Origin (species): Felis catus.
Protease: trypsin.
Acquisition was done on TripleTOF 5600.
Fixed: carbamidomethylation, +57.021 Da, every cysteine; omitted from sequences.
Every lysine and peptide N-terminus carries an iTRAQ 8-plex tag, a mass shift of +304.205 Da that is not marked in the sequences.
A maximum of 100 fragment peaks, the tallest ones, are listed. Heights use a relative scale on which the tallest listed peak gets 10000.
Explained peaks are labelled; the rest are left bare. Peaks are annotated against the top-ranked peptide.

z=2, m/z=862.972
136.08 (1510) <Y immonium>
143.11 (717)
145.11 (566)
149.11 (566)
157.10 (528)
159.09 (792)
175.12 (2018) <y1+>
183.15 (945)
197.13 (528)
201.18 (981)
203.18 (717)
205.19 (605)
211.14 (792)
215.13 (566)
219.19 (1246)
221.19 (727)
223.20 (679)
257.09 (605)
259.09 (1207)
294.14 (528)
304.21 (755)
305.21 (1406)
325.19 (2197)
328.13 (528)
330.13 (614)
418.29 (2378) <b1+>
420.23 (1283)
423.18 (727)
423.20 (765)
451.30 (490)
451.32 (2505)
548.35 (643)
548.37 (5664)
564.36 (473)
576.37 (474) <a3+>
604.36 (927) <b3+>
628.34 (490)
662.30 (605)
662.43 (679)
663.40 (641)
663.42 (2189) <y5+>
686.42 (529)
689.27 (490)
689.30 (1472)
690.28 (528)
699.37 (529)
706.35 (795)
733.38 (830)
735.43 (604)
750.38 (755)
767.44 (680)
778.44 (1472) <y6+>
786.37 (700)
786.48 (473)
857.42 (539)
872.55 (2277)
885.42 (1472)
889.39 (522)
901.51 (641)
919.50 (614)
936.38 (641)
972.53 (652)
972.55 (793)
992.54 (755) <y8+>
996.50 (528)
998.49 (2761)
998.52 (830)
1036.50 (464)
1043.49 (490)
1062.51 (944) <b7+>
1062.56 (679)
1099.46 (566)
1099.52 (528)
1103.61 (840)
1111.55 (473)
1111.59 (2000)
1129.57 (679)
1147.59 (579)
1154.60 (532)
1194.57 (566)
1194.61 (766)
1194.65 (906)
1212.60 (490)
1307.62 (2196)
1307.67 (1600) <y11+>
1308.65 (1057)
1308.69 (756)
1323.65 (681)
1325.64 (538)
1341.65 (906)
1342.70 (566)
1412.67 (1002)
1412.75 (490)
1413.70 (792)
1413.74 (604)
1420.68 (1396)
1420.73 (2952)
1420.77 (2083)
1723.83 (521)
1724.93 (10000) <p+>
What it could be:
* LGEEVDDVYLIR (confidence 90%)
Formula: C70[13C]7H125N18[15N]O25; Theoretical neutral mass: 1723.9299 Da; Intensity explained: 23%; Bonds covered: 6 of 11; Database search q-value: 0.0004; Source protein: G-rich RNA sequence binding factor 1 (GRSF1, A0ABI7X7B1); Protein's organism: Felis catus; Measured neutral mass: 1723.929 Da